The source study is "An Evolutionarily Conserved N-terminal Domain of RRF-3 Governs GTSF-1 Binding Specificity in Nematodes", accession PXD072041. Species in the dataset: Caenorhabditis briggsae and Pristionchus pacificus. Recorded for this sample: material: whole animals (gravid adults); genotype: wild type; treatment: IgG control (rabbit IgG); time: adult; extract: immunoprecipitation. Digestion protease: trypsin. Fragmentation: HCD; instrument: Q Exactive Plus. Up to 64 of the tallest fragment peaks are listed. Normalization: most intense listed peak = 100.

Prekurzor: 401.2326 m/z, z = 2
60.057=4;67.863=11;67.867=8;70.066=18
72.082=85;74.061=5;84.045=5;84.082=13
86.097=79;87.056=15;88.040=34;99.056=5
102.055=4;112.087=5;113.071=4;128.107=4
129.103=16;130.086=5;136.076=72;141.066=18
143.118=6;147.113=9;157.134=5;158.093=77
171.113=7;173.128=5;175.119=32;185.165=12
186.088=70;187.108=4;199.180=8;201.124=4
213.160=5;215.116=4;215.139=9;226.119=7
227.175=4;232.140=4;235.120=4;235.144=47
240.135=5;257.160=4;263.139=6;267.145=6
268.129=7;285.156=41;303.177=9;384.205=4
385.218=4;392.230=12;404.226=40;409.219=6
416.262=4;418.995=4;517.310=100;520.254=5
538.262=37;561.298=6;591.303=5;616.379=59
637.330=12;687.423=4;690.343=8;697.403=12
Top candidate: NAVLTAGR
Reliability: very strong
PTMs: none
Chemical formula: C33H60N12O11
Precursor mass error: +0.2 ppm
Explained intensity: 61%
Backbone bonds with an ion: 6 of 7
Assignments:
* 517.310 = y(5)
* 72.082 = Imm-V
* 86.097 = Imm-L/I
* 158.093 = a(2)
* 186.088 = b(2)
* 616.379 = y(6)
* 285.156 = b(3)
* 404.226 = y(4)
* 175.119 = y(1)
* 87.056 = a(1)
* 392.230 = parent-H2O^2+
* 185.165 = internal VL-CO
* 303.177 = y(3)
* 215.139 = internal LT
* 171.113 = internal AV
* 268.129 = b(3)-NH3
* 267.145 = b(3)-H2O
* 143.118 = internal AV-CO
* 112.087 = Imm-R-NH3
* 213.160 = internal VL
* 74.061 = Imm-T
* 232.140 = y(2)
* 257.160 = a(3)
* 215.116 = y(2)-NH3